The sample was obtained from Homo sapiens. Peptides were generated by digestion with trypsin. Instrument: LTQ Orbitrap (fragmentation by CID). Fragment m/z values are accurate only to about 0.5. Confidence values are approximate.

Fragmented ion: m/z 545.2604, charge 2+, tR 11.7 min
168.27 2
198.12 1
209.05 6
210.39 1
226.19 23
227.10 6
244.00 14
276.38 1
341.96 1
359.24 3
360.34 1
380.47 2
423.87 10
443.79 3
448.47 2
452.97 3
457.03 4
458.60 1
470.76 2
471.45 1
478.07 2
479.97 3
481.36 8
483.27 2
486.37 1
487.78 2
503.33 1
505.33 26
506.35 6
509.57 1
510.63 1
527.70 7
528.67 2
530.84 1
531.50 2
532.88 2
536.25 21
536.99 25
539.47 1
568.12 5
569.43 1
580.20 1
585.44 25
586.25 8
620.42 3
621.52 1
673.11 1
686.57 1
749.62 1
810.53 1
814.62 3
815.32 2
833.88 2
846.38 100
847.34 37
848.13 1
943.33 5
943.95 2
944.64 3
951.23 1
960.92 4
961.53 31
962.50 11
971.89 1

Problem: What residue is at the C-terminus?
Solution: Lysine, i.e. K.

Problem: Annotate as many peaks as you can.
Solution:
505.33  y5
620.42  y6 +D
846.38  y8 +PE
423.87  y8^2
961.53  y9 +D
481.36  y9^2
244.00  b2 +KD
585.44  b5 +PED
814.62  b8 +TGA
226.19  b2-H2O
568.12  b5-NH3
536.25  p-H2O^2
506.35  y5+i
586.25  b5+i
621.52  y6+i
847.34  y8+i
962.50  y9+i

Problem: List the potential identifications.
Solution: KDPEDTGAEK (prob. 0.99)